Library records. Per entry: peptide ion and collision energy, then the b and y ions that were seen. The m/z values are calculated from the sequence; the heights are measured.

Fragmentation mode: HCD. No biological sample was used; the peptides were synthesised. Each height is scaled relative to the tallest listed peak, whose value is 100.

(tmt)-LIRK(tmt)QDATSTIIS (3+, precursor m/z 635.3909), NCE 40
```text
106.050 <8> y1
219.134 <22> y2
343.254 <6> b1
456.338 <3> b2
549.382 <4> b5 2+
606.895 <100> b6 2+
612.439 <4> b3
642.414 <9> b7 2+
692.937 <19> b8 2+
736.453 <64> b9 2+
786.977 <81> b10 2+
843.519 <7> b11 2+
1212.783 <2> b6
```

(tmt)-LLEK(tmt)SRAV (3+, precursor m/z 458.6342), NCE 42
```text
118.086 <28> y1
189.123 <20> y2
343.254 <100> b1
345.224 <10> y3
395.261 <21> y5 2+
432.257 <19> y4
456.338 <70> b2
459.782 <11> y6 2+
471.823 <80> b4 2+
515.339 <49> b5 2+
516.324 <48> y7 2+
585.381 <69> b3
789.514 <3> y5
918.557 <7> y6
1031.641 <9> y7
```

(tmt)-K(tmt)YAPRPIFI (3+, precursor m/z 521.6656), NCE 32
```text
132.102 <25> y1
279.170 <62> y2
294.218 <42> b1 2+
375.749 <33> b2 2+
411.268 <100> b3 2+
489.307 <13> y4
537.845 <44> b5 2+
642.913 <31> b7 2+
716.447 <23> b8 2+
742.461 <46> y6
813.498 <13> y7
976.561 <21> y8
```

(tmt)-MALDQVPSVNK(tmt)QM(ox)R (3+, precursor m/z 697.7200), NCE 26
```text
602.837 <67> y8 2+
660.359 <100> b4
716.401 <67> y10 2+
788.417 <67> b5
887.486 <67> b6
```

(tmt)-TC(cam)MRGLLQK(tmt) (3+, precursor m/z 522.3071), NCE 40
```text
252.671 <3> y2 2+
309.213 <3> y3 2+
331.218 <17> b1
376.276 <100> y1
389.699 <21> b4 2+
418.209 <7> b5 2+
472.316 <5> y6 2+
474.751 <5> b6 2+
491.249 <33> b2
504.334 <75> y2
531.294 <12> b7 2+
537.836 <6> y7 2+
595.323 <17> b8 2+
617.418 <46> y3
617.852 <15> y8 2+
622.289 <14> b3
730.502 <6> y4
787.524 <24> y5
1061.580 <3> b7
```

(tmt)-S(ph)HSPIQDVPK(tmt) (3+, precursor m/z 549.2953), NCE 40
```text
237.168 <10> y2 2+
267.617 <3> b2 2+
311.133 <6> b3 2+
344.216 <4> y4 2+
359.660 <8> b4 2+
376.276 <36> y1
397.169 <4> b1
416.202 <3> b5 2+
473.328 <100> y2
513.313 <1> y7 2+
537.745 <4> b7 2+
572.397 <8> y3
621.260 <4> b3
687.424 <5> y4
815.482 <3> y5
831.396 <2> b5
```

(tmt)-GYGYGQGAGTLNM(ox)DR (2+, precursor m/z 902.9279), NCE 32
```text
175.119 <100> y1
287.192 <29> b1
290.146 <14> y2
450.255 <40> b2
507.276 <25> b3
670.340 <35> b4
727.361 <20> b5
822.377 <7> y7
855.420 <42> b6
912.441 <26> b7
950.436 <11> y9
983.478 <25> b8
1040.500 <14> b9
1135.516 <13> y11
1141.548 <24> b10
1254.632 <18> b11
1368.675 <10> b12
1630.737 <16> b14
```

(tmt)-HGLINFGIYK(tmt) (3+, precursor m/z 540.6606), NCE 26
```text
269.171 <4> b3 2+
270.173 <7> y2 2+
325.713 <9> b4 2+
326.715 <3> y3 2+
367.229 <1> b1
376.276 <28> y1
382.734 <49> b5 2+
424.251 <4> b2
428.760 <2> y5 2+
456.269 <19> b6 2+
484.779 <64> b7 2+
485.782 <14> y6 2+
537.335 <18> b3
539.339 <100> y2
542.324 <1> y7 2+
650.419 <17> b4
652.423 <17> y3
709.445 <39> y4
764.462 <18> b5
856.513 <8> y5
911.530 <4> b6
968.552 <18> b7
970.556 <7> y6
1081.636 <2> b8
```

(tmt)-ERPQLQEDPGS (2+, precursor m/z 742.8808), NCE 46
```text
106.050 <5> y1
163.071 <9> y2
260.124 <100> y3
359.213 <43> b1
375.151 <6> y4
427.258 <12> b5 2+
491.288 <48> b6 2+
515.314 <31> b2
555.809 <27> b7 2+
612.367 <33> b3
613.322 <57> b8 2+
740.425 <11> b4
853.509 <12> b5
981.568 <10> b6
1110.610 <7> b7
1225.637 <14> b8
```

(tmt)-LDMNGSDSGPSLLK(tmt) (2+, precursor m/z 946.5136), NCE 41
```text
343.254 <43> b1
376.276 <100> y1
458.281 <74> b2
489.360 <49> y2
589.322 <11> b3
602.444 <13> y3
689.476 <2> y4
703.365 <14> b4
760.386 <7> b5
786.529 <10> y5
843.550 <7> y6
847.418 <5> b6
930.582 <10> y7
962.445 <22> b7
1045.609 <2> y8
1049.477 <6> b8
1106.499 <8> b9
1132.641 <1> y9
1189.663 <2> y10
1290.583 <3> b11
1434.746 <1> y12
```

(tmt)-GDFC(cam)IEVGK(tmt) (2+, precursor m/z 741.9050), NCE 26
```text
287.192 <8> b1
376.276 <20> y1
402.219 <100> b2
433.297 <70> y2
532.366 <52> y3
549.287 <22> b3
661.408 <41> y4
709.318 <34> b4
774.492 <23> y5
822.402 <38> b5
934.523 <19> y6
951.444 <68> b6
1050.513 <50> b7
1081.591 <67> y7
1107.534 <15> b8
1196.618 <8> y8
```

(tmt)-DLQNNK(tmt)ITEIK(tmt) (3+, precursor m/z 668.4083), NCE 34
```text
345.197 <66> b1
376.276 <69> y1
458.281 <20> b2
489.360 <47> y2
586.340 <100> b3
595.400 <15> y6 2+
618.402 <27> y3
642.887 <75> b7 2+
652.421 <16> y7 2+
693.411 <30> b8 2+
709.443 <22> y8 2+
719.450 <71> y4
757.933 <79> b9 2+
773.472 <36> y9 2+
814.475 <53> b10 2+
830.014 <48> y10 2+
832.534 <27> y5
```

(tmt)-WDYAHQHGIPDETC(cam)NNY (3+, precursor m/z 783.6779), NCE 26
```text
182.081 <3> y1
296.124 <6> y2
410.167 <2> y3
451.722 <2> b5 2+
515.751 <3> b6 2+
531.276 <5> b2
570.198 <2> y4
584.280 <9> b7 2+
612.791 <34> b8 2+
669.333 <100> b9 2+
671.245 <1> y5
694.340 <1> b3
717.859 <1> b10 2+
765.377 <4> b4
775.373 <24> b11 2+
839.894 <28> b12 2+
890.418 <17> b13 2+
902.436 <3> b5
970.433 <9> b14 2+
1012.368 <5> y8
1027.455 <16> b15 2+
1030.494 <4> b6
1084.476 <5> b16 2+
1167.553 <1> b7
1337.659 <4> b9
```